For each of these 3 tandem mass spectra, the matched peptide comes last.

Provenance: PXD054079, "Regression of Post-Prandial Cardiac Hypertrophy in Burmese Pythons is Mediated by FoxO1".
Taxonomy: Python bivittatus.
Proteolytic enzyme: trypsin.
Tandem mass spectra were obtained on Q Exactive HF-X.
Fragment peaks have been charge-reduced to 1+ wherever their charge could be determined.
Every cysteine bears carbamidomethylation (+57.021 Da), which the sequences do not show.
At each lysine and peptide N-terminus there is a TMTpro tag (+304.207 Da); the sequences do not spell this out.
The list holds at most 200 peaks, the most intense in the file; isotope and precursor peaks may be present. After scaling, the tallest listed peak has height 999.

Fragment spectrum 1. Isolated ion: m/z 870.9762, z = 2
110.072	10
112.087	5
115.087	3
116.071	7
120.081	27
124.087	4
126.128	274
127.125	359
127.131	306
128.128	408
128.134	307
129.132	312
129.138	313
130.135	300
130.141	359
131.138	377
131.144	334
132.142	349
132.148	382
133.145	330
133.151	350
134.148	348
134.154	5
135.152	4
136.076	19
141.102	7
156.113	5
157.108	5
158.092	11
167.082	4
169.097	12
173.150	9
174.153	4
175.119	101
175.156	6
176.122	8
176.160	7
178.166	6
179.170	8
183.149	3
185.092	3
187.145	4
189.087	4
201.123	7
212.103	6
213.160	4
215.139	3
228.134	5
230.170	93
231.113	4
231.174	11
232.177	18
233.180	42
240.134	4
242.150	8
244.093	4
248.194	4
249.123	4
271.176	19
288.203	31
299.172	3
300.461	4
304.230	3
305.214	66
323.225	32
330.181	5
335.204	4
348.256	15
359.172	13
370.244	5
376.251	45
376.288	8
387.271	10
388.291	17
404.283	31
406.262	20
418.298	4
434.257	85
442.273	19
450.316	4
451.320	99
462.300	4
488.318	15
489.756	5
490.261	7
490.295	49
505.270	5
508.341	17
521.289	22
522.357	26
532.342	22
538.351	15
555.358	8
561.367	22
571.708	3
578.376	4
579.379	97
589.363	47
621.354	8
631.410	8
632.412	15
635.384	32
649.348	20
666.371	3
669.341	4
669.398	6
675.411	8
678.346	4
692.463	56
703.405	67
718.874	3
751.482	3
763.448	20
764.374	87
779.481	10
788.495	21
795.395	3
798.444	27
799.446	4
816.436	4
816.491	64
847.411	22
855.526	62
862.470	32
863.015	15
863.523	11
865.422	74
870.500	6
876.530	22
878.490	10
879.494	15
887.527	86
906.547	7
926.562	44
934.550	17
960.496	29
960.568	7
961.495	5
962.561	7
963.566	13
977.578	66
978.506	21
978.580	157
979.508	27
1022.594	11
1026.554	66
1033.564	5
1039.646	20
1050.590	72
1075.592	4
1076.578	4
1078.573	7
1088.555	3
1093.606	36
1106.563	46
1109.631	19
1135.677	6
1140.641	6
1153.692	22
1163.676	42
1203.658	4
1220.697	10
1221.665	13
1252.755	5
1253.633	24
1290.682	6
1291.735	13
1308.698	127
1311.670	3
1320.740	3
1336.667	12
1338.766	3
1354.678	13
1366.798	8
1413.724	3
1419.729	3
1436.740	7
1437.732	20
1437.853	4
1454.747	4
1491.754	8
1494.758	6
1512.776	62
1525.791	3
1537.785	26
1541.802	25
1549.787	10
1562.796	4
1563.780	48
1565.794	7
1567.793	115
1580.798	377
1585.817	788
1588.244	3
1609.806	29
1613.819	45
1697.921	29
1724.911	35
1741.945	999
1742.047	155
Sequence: ESQDTLQFTVLR, probability 0.99
Calculated mass: 1739.9379 Da | Mass error: -0.0 ppm | Protein's organism: Python bivittatus
Ion assignments: 128.13 -> reporter ion, 132.15 -> reporter ion, 131.14 -> reporter ion, 127.13 -> reporter ion, 130.14 -> reporter ion, 133.15 -> reporter ion, 132.14 -> reporter ion, 134.15 -> reporter ion, 131.14 -> reporter ion, 133.15 -> reporter ion, 129.14 -> reporter ion, 129.13 -> reporter ion, 128.13 -> reporter ion, 127.13 -> reporter ion, 130.14 -> reporter ion, 126.13 -> reporter ion, 175.12 -> y1, 764.37 -> b4, 434.26 -> b1, 865.42 -> b5, 305.21 -> whole tag, 977.58 -> y8, 1106.56 -> b7, 635.38 -> y5, 862.47 -> precursor-NH3^2, 288.20 -> y2, 960.50 -> b6-H2O, 120.08 -> imm(F), 1253.63 -> b8, 521.29 -> b2, 876.53 -> y7, 847.41 -> b5-H2O, 978.51 -> b6, 406.26 -> a1, 649.35 -> b3, 763.45 -> y6, 271.18 -> y2-NH3, 488.32 -> y4, 1354.68 -> b9, 1336.67 -> b9-H2O, 158.09 -> y1-NH3, 387.27 -> y3, 176.12 -> y1 13C, 621.35 -> a3, 1078.57 -> a7, 134.15 -> reporter ion, 961.50 -> b6-H2O 13C, 370.24 -> y3-NH3, 112.09 -> imm(R-NH3), 157.11 -> y1-H2O, 135.15 -> reporter ion, 1088.56 -> b7-H2O

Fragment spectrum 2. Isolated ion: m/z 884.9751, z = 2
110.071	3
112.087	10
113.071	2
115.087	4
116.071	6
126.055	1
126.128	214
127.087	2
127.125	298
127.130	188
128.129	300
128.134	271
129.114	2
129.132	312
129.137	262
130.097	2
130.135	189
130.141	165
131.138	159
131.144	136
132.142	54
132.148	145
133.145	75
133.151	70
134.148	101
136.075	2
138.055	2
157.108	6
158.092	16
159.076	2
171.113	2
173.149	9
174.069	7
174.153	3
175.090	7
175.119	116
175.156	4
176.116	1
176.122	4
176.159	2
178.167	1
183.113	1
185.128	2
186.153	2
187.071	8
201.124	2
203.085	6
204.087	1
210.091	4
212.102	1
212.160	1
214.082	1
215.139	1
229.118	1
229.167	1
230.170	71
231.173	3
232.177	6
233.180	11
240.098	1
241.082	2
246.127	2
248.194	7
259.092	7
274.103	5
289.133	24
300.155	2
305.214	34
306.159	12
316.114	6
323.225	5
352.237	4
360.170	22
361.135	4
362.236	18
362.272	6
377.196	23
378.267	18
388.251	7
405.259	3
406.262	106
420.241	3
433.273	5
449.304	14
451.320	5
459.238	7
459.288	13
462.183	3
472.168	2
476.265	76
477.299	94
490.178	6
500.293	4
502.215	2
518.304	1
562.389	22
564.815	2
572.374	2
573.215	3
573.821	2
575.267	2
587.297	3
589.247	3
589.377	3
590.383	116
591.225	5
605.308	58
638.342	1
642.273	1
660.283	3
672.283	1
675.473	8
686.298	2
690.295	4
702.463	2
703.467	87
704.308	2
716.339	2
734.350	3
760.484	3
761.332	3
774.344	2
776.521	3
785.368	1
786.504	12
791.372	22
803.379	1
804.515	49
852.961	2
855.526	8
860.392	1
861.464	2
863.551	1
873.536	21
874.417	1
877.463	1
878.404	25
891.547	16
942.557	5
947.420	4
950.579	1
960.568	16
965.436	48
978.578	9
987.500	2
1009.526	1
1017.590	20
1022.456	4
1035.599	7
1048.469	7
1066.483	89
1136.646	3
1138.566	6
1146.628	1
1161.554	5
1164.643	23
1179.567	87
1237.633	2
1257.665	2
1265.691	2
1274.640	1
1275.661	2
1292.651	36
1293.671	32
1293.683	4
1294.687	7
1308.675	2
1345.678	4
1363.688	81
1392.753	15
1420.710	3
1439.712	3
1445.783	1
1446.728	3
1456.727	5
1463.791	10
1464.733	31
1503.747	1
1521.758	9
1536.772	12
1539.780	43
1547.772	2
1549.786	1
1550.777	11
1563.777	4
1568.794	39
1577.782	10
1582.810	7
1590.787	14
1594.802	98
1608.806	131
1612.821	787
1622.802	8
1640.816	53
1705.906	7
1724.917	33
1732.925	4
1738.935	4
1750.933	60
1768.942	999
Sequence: TALLTSSGEEVAMR, probability 0.99
Calculated mass: 1767.9361 Da | Mass error: -0.3 ppm | Protein's organism: Python bivittatus
Ion assignments: 1768.94 -> precursor, 129.13 -> reporter ion, 128.13 -> reporter ion, 127.13 -> reporter ion, 128.13 -> reporter ion, 129.14 -> reporter ion, 126.13 -> reporter ion, 130.14 -> reporter ion, 127.13 -> reporter ion, 130.14 -> reporter ion, 131.14 -> reporter ion, 132.15 -> reporter ion, 131.14 -> reporter ion, 175.12 -> y1, 590.38 -> b3, 406.26 -> b1, 134.15 -> reporter ion, 477.30 -> b2, 1066.48 -> y10, 1179.57 -> y11, 703.47 -> b4, 1363.69 -> y13, 476.27 -> y4, 133.15 -> reporter ion, 133.15 -> reporter ion, 605.31 -> y5, 132.14 -> reporter ion, 804.52 -> b5, 965.44 -> y9, 1292.65 -> y12, 305.21 -> whole tag, 878.40 -> y8, 289.13 -> y2-NH3, 377.20 -> y3, 1164.64 -> b9, 562.39 -> a3, 791.37 -> y7, 360.17 -> y3-NH3, 873.54 -> b6-H2O, 1017.59 -> b8-H2O, 378.27 -> a1, 960.57 -> b7-H2O, 891.55 -> b6, 158.09 -> y1-NH3, 1392.75 -> b11, 449.30 -> a2, 459.29 -> b2-H2O, 306.16 -> y2, 786.50 -> b5-H2O, 1463.79 -> b12, 112.09 -> imm(R-NH3), 978.58 -> b7, 675.47 -> a4, 1035.60 -> b8, 1048.47 -> y10-H2O, 459.24 -> y4-NH3, 316.11 -> internal GEE, 157.11 -> y1-H2O, 274.10 -> internal SGE, 1161.55 -> y11-H2O, 1293.68 -> b10, 947.42 -> y9-H2O, 1345.68 -> y13-H2O, 176.12 -> y1 13C, 361.14 -> internal SSGE, 734.35 -> y6, 776.52 -> a5, 587.30 -> y5-H2O, 1136.65 -> a9, 300.16 -> internal EVA, 1265.69 -> a10, 716.34 -> y6-H2O, 572.37 -> b3-H2O, 774.34 -> y7-NH3, 129.11 -> imm(R), 863.55 -> a6, 1274.64 -> y12-H2O, 860.39 -> y8-H2O, 950.58 -> a7, 1445.78 -> b12-H2O, 1146.63 -> b9-H2O

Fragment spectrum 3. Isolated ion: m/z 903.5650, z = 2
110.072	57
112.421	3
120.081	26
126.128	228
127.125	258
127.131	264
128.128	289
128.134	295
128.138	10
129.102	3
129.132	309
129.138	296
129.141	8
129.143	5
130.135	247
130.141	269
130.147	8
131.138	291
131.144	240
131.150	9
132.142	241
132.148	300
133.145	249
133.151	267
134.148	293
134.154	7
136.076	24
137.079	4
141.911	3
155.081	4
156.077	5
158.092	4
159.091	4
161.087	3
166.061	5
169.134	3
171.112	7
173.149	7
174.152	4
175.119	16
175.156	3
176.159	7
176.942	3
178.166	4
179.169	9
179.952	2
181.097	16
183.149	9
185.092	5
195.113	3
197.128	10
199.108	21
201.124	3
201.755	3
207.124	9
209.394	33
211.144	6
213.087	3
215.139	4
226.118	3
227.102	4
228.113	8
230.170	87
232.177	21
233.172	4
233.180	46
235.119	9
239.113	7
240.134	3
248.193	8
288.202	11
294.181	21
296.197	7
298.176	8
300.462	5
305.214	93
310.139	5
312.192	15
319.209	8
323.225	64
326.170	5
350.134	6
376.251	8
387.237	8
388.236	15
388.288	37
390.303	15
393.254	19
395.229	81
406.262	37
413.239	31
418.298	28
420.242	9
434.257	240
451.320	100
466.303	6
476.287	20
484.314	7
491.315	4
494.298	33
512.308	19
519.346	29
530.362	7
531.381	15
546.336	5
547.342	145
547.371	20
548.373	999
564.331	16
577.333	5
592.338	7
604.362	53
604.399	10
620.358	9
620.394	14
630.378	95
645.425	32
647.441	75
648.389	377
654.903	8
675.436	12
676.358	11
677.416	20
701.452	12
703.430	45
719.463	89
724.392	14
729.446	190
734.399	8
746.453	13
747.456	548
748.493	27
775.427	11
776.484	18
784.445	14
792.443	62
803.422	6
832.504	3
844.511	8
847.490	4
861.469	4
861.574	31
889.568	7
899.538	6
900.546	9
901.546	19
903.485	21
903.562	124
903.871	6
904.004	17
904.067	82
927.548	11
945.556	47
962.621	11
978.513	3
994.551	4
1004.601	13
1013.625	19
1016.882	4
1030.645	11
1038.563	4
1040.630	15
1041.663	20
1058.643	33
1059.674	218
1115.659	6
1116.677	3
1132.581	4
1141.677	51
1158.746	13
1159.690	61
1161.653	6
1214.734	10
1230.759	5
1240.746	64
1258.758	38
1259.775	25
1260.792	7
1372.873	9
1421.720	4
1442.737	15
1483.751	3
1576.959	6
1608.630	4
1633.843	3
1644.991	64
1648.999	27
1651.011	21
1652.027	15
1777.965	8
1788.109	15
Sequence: EITVPTLTVPK, probability 0.99
Calculated mass: 1805.1159 Da | Mass error: -0.3 ppm | Protein's organism: Python bivittatus
Ion assignments: 548.37 -> y2, 747.46 -> b4, 648.39 -> b3, 129.13 -> reporter ion, 132.15 -> reporter ion, 129.14 -> reporter ion, 128.13 -> reporter ion, 134.15 -> reporter ion, 131.14 -> reporter ion, 128.13 -> reporter ion, 130.14 -> reporter ion, 133.15 -> reporter ion, 127.13 -> reporter ion, 127.13 -> reporter ion, 133.15 -> reporter ion, 130.14 -> reporter ion, 132.14 -> reporter ion, 131.14 -> reporter ion, 434.26 -> b1, 126.13 -> reporter ion, 1059.67 -> y7, 729.45 -> b4-H2O, 547.34 -> b2, 903.56 -> precursor^2, 451.32 -> y1, 630.38 -> b3-H2O, 305.21 -> whole tag, 719.46 -> a4, 904.07 -> precursor^2 13C, 647.44 -> y3, 1240.75 -> b9-H2O, 1159.69 -> b8, 1141.68 -> b8-H2O, 945.56 -> b6, 1258.76 -> b9, 406.26 -> a1, 1058.64 -> b7, 413.24 -> internal PTLT, 861.57 -> y5, 519.35 -> a2, 748.49 -> y4, 294.18 -> internal PTL-H2O, 199.11 -> internal PT, 1041.66 -> y7-H2O, 512.31 -> internal PTLTV, 181.10 -> internal PT-H2O, 1040.63 -> b7-H2O, 312.19 -> internal PTL, 620.39 -> a3, 1158.75 -> y8, 927.55 -> b6-H2O, 1030.65 -> a7, 962.62 -> y6, 197.13 -> internal VP, 128.14 -> reporter ion, 1372.87 -> y10, 131.15 -> reporter ion, 129.14 -> reporter ion, 298.18 -> internal TVP, 844.51 -> b5, 130.15 -> reporter ion, 134.15 -> reporter ion, 171.11 -> internal PT-CO, 530.36 -> y2-H2O, 129.14 -> reporter ion, 1230.76 -> a9, 215.14 -> internal IT, 201.12 -> internal TV, 169.13 -> internal VP-CO